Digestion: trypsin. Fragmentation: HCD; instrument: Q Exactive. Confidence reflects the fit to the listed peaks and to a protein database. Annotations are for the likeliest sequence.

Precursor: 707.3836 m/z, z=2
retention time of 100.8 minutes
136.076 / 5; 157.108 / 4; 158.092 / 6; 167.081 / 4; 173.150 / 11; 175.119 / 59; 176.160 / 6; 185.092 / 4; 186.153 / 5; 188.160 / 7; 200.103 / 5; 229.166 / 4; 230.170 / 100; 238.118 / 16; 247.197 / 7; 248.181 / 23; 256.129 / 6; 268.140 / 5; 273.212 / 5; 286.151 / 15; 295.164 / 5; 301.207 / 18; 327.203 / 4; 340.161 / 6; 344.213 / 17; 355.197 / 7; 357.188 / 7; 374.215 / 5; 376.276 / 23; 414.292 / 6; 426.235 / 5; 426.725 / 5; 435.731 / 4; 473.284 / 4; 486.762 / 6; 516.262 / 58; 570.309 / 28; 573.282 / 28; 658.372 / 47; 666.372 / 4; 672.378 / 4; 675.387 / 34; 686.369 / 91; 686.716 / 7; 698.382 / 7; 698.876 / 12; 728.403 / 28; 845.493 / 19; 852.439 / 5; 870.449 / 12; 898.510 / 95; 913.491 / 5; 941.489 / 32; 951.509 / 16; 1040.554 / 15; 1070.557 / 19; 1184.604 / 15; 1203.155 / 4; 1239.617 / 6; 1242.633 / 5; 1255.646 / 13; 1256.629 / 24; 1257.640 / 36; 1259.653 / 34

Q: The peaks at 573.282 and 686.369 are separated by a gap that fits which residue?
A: That is a gap of 113.087, so it matches leucine or isoleucine (L/I) (residue mass 113.084).

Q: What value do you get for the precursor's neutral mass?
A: The value is 1412.753 Da, the product of (m/z − 1.00728) and 2.

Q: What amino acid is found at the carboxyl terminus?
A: Arginine, symbol R.

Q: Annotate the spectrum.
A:
175.119,y1 +R
374.215,y3 +AQ
473.284,y4 +V
728.403,y7 +PSA
898.510,y9 +GL
1070.557,y11 +GD
344.213,b1 +[TMT6plex]-N
516.262,b3 +GD
573.282,b4 +G
686.369,b5 +L
870.449,b7 +PS
941.489,b8 +A
1040.554,b9 +V
157.108,y1-H2O
158.092,y1-NH3
286.151,y2-NH3
357.188,y3-NH3
852.439,b7-H2O
658.372,a5
913.491,a8
698.382,precursor-H2O²⁺
698.876,precursor-NH3²⁺
167.081,internal PS-H2O
185.092,internal PS
200.103,internal AQ
238.118,internal PSA-H2O
256.129,internal PSA
355.197,internal GLPS
426.235,internal PSAVA
230.170,tag ion

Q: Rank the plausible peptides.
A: [TMT6plex]-NGDGLPSAVAQR
Chance of being right: 0.99

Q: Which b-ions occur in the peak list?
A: b1, b3, b4, b5, b7, b8 and b9.

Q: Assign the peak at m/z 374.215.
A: m/z 374.215 is y3: the last 3 residues (AQR), charge 1+.

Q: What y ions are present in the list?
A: y1, y3, y4, y7, y9 and y11.

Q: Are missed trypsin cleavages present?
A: No missed cleavages.